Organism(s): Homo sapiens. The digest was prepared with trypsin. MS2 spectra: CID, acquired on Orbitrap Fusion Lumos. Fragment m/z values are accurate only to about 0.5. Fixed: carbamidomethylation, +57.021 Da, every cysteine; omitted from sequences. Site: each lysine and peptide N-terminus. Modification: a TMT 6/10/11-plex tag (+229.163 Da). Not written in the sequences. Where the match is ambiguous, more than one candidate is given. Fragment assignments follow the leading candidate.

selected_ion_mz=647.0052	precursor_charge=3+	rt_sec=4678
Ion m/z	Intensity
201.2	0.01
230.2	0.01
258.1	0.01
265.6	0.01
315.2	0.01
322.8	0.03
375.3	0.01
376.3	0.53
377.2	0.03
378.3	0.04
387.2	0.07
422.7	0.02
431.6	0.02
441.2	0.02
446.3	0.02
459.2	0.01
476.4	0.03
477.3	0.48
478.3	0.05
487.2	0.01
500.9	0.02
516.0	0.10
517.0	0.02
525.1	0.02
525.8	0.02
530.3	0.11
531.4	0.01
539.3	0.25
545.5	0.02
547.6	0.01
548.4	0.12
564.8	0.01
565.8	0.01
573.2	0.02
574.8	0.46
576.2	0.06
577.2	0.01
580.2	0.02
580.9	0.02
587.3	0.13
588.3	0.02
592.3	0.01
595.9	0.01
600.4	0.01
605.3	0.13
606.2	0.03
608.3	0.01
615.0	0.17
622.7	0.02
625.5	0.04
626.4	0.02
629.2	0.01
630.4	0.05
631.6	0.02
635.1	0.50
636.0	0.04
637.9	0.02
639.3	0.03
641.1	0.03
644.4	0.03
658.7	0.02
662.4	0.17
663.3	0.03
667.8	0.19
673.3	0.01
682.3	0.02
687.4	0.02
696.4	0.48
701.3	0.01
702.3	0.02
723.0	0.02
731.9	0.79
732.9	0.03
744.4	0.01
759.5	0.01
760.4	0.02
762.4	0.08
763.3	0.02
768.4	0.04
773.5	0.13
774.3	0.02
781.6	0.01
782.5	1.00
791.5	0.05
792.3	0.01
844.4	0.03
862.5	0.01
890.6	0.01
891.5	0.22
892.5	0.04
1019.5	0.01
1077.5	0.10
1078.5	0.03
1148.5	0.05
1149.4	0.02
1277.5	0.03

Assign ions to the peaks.
376.3 [y(1) +K], 477.3 [y(2) +T], 548.4 [y(3) +A], 605.3 [y(4) +G], 662.4 [y(5) +G], 791.5 [y(6) +E], 525.1 [y(8)++ +WA], 576.2 [b(3) +SCV], 762.4 [b(5) +SV], 891.5 [b(6) +E], 1077.5 [b(7) +W], 539.3 [b(7)++], 1148.5 [b(8) +A], 574.8 [b(8)++], 1277.5 [b(9) +E], 667.8 [b(10)++ +G], 696.4 [b(11)++ +G], 782.5 [b(13)++ +AT], 587.3 [y(4)-H2O], 644.4 [y(5)-H2O], 844.4 [y(7)-H2O], 422.7 [y(7)-H2O++], 516.0 [y(8)-H2O++], 687.4 [b(11)-H2O++], 530.3 [y(3)-H2O or b(7)-H2O++], 731.9 [b(12)++ or y(12)++], 773.5 [y(6)-H2O or b(13)-H2O++], 377.2 [y(1) 13C], 478.3 [y(2) 13C], 577.2 [b(3) 13C], 588.3 [y(4)-H2O 13C], 606.2 [y(4) 13C], 763.3 [b(5) 13C], 792.3 [y(6) 13C], 892.5 [b(6) 13C], 1078.5 [b(7) 13C], 1149.4 [b(8) 13C]

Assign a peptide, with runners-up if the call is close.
{"SCVSVEWAEGGATK": "near certain"}

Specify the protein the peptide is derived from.
Kinesin-like protein KIF2C (KIF2C, Q99661), residues 39 to 52.